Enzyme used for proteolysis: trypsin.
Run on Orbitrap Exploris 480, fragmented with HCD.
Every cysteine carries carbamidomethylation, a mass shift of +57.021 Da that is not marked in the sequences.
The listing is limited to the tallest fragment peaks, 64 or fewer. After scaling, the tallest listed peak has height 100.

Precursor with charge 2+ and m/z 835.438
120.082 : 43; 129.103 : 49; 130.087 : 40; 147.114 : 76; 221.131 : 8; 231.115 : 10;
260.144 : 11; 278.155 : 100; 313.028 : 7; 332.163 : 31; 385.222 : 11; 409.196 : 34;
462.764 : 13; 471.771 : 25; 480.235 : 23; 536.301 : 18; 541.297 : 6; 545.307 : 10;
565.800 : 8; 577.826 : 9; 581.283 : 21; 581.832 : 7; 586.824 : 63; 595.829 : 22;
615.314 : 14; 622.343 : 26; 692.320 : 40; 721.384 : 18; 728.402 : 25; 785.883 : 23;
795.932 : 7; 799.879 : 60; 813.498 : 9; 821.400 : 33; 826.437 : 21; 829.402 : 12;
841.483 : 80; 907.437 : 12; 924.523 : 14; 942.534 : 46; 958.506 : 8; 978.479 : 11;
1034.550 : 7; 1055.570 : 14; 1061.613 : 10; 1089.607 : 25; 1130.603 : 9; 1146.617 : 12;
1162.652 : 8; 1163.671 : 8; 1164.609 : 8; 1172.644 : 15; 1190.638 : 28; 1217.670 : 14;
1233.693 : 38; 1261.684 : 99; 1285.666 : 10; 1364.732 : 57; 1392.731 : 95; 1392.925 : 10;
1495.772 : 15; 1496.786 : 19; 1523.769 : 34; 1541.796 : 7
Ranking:
#1 LDRTEIITFTAMMK	99%
Modified residues: none
Formula: C73H124N18O22S2
Calculated mass: 1668.8579 Da
Share of listed intensity explained: 78%
Observed mass: 1668.861 Da
Peaks accounted for:
120.082 : 43 <immonium F>; 129.103 : 49 <y1-H2O+>; 130.087 : 40 <y1-NH3+>; 147.114 : 76 <y1+>; 221.131 : 8 <?>; 231.115 : 10 <?>;
260.144 : 11 <y2-H2O+>; 278.155 : 100 <y2+>; 313.028 : 7 <?>; 332.163 : 31 <?>; 385.222 : 11 <b3+>; 409.196 : 34 <y3+>;
462.764 : 13 <b8-H2O++>; 471.771 : 25 <b8++>; 480.235 : 23 <y4+>; 536.301 : 18 <b9-H2O++>; 541.297 : 6 <?>; 545.307 : 10 <b9++>;
565.800 : 8 <?>; 577.826 : 9 <?>; 581.283 : 21 <y5+>; 581.832 : 7 <?>; 586.824 : 63 <b10-H2O++>; 595.829 : 22 <b10++>;
615.314 : 14 <b5+>; 622.343 : 26 <b11-H2O++>; 692.320 : 40 <?>; 721.384 : 18 <y12++>; 728.402 : 25 <b6+>; 785.883 : 23 <?>;
795.932 : 7 <?>; 799.879 : 60 <?>; 813.498 : 9 <?>; 821.400 : 33 <?>; 826.437 : 21 <precursor-H2O++>; 829.402 : 12 <y7+>;
841.483 : 80 <b7+>; 907.437 : 12 <?>; 924.523 : 14 <b8-H2O+>; 942.534 : 46 <b8+>; 958.506 : 8 <?>; 978.479 : 11 <?>;
1034.550 : 7 <?>; 1055.570 : 14 <y9+>; 1061.613 : 10 <a9+>; 1089.607 : 25 <b9+>; 1130.603 : 9 <?>; 1146.617 : 12 <?>;
1162.652 : 8 <a10+>; 1163.671 : 8 <?>; 1164.609 : 8 <?>; 1172.644 : 15 <b10-H2O+>; 1190.638 : 28 <b10+>; 1217.670 : 14 <?>;
1233.693 : 38 <a11+>; 1261.684 : 99 <b11+>; 1285.666 : 10 <y11+>; 1364.732 : 57 <a12+>; 1392.731 : 95 <b12+>; 1392.925 : 10 <?>;
1495.772 : 15 <a13+>; 1496.786 : 19 <a13+ isotope>; 1523.769 : 34 <b13+>; 1541.796 : 7 <?>